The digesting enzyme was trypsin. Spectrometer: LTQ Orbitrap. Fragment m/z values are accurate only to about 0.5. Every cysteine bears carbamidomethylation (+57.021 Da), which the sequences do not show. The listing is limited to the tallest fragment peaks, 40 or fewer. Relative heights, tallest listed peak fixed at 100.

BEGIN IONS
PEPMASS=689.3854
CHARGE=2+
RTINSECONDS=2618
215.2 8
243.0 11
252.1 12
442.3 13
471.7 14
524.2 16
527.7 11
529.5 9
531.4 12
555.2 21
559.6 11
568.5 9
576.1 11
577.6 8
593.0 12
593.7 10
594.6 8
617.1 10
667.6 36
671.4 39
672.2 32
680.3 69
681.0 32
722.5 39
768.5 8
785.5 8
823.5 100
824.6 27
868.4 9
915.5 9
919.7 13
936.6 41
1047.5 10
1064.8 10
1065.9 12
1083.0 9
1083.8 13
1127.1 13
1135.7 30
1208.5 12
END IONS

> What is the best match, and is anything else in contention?
LEAQLTENNIVK(+6) (high, 99%)

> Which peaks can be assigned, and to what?
252.1 is y2, 722.5 is y6, 823.5 is y7, 936.6 is y8, 1064.8 is y9, 1135.7 is y10, 568.5 is y10^2, 442.3 is b4, 555.2 is b5, 785.5 is b7, 559.6 is y10-H2O^2, 768.5 is b7-NH3, 215.2 is a2, 680.3 is parent-H2O^2, 824.6 is y7 13C

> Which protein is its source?
Prefoldin subunit 6 (Pfdn6, Q03958), residues 33 to 44.